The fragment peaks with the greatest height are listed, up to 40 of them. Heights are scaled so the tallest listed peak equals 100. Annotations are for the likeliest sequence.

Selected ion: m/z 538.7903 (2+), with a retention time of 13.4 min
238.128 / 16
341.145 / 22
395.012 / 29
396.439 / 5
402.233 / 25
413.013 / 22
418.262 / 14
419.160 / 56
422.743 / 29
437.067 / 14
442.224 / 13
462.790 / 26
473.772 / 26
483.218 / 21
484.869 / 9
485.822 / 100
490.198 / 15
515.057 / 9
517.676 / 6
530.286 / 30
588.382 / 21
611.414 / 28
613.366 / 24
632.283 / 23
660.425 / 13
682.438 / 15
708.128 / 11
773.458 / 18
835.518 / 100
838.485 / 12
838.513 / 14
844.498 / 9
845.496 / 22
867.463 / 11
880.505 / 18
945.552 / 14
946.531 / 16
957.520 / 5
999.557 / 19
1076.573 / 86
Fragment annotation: 419.160 b4; 530.286 prec-NH3²⁺; 422.743 y8²⁺; 773.458 y7; 490.198 b5; 945.552 y9; 844.498 y8
Assignment: MTADAALQKK
Reliability: confident, 99%
Other possibilities: none in contention
Mods: none
Formula: C45H81N13O15S
Error: -3.3 ppm
Backbone bonds with an ion: 5 of 9
Measured neutral mass: 1075.566 Da

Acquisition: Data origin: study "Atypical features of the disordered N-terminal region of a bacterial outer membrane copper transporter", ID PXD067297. Sample source (organism): Caulobacter vibrioides NA1000. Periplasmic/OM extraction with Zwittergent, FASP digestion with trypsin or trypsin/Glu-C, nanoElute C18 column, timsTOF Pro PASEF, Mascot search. Conditions of this sample: strain: NA1000; medium: PYE. Proteolysis: trypsin. Recorded on timsTOF Pro.